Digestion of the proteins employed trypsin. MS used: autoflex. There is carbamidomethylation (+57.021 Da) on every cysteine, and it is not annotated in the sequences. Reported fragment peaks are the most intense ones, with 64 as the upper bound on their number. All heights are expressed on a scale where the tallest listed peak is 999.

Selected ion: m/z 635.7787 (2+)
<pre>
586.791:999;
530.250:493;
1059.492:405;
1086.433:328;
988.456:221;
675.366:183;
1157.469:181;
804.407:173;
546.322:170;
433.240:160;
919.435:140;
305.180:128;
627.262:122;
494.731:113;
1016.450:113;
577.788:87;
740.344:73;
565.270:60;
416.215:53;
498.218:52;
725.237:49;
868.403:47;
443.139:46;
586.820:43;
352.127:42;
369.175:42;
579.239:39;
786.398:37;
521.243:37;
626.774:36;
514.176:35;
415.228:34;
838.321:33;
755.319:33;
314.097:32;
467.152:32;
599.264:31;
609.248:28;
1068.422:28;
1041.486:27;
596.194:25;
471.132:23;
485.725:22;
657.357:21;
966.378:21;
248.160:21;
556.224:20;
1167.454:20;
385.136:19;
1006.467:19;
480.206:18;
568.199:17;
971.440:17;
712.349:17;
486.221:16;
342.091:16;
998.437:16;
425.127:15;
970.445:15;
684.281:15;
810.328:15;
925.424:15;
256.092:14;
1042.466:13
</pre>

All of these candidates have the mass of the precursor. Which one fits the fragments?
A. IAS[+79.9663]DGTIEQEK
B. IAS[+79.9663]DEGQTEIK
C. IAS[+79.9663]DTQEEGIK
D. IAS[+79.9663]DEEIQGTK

Best fit: D

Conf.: very strong
What each peak is: 248.160 is y2, 305.180 is y3, 352.127 is b3, 369.175 is b4-H3PO4, 415.228 is y4-H2O, 416.215 is y4-NH3, 433.240 is y4, 467.152 is b4, 494.731 is y9-H3PO4²⁺, 498.218 is b5-H3PO4, 530.250 is y10-H3PO4²⁺, 546.322 is y5, 568.199 is a5, 579.239 is y10²⁺, 586.791 is prec-H3PO4²⁺, 596.194 is b5, 626.774 is prec-H2O²⁺, 627.262 is prec-NH3²⁺, 657.357 is y6-H2O, 675.366 is y6, 725.237 is b6, 740.344 is b7-H3PO4, 786.398 is y7-H2O, 804.407 is y7, 810.328 is a7, 838.321 is b7, 868.403 is b8-H3PO4, 919.435 is y8, 925.424 is b9-H3PO4, 966.378 is b8, 988.456 is y9-H3PO4, 1059.492 is y10-H3PO4, 1068.422 is y9-H2O, 1086.433 is y9, 1157.469 is y10